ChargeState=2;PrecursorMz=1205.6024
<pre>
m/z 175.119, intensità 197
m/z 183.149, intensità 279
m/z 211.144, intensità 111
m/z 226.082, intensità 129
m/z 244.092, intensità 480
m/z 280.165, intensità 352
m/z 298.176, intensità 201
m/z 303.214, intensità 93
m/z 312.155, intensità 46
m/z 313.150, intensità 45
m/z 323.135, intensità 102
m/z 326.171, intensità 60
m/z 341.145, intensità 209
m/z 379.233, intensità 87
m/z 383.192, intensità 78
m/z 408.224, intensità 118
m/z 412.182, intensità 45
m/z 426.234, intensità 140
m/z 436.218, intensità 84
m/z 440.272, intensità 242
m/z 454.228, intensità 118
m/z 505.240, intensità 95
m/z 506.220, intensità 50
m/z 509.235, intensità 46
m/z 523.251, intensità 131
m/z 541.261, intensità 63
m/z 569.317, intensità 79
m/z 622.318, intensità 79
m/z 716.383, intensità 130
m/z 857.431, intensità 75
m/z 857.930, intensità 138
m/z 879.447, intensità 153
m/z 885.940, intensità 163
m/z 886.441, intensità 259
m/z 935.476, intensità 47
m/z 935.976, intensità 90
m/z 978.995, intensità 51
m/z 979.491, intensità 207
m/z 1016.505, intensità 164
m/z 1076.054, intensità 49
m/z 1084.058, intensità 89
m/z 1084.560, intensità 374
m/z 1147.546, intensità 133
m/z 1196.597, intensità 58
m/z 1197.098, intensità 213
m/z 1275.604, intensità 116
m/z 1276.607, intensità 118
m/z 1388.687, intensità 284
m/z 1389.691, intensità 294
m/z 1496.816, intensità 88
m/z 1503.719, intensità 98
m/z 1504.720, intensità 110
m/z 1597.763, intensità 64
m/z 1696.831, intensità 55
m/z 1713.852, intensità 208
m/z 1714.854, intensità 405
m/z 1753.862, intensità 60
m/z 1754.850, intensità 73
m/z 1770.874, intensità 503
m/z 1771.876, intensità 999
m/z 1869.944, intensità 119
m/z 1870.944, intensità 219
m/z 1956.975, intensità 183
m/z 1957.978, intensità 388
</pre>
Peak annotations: 175.119 y1+ | 303.214 y2+ | 440.272 y3+ | 569.317 y4+ | 716.383 y5+ | 879.447 y6+ | 1016.505 y7+ | 1147.546 y8+ | 1275.604 y9+ | 1388.687 y10+ | 1503.719 y11+ | 1713.852 y13+ | 857.431 y13++ | 1770.874 y14+ | 885.940 y14++ | 1869.944 y15+ | 935.476 y15++ | 1956.975 y16+ | 978.995 y16++ | 1084.058 y18++ | 244.092 b2+ | 341.145 b3+ | 454.228 b4+ | 541.261 b5+ | 1696.831 y13-NH3+ | 226.082 b2-H2O+ | 323.135 b3-H2O+ | 436.218 b4-H2O+ | 523.251 b5-H2O+ | 622.318 b6-H2O+ | 313.150 a3+ | 426.234 a4+ | 1196.597 precursor-H2O++ | 1197.098 precursor-NH3++ | 183.149 internal PI-CO | 211.144 internal PI | 280.165 internal PIS-H2O | 298.176 internal PIS | 326.171 internal PLD | 383.192 internal GPLD | 857.930 y13++ M+1 | 886.441 y14++ M+1 | 935.976 y15++ M+1 | 1276.607 y9+ M+1 | 1389.691 y10+ M+1 | 1504.720 y11+ M+1 | 1714.854 y13+ M+1 | 1771.876 y14+ M+1 | 1870.944 y15+ M+1 | 1957.978 y16+ M+1
Rank 1: ENPISVGPLDLQMHYFEHKR
Reliability: 99%
Runners-up: none
PTMs: none; Elemental formula: C108H164N30O31S; Calculated mass: 2409.1899 Da; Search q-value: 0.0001

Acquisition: Conditions of this sample: organism: SEM1b microbial consortium (Ruminiclostridium thermocellum, Coprothermobacter proteolyticus, Methanothermobacter thermautotrophicus and others); material: cells from culture; medium: spruce cellulose medium; time: 13 h. The protein sample was treated with trypsin for digestion. Peptides were fragmented with HCD and the spectra were recorded on Q Exactive.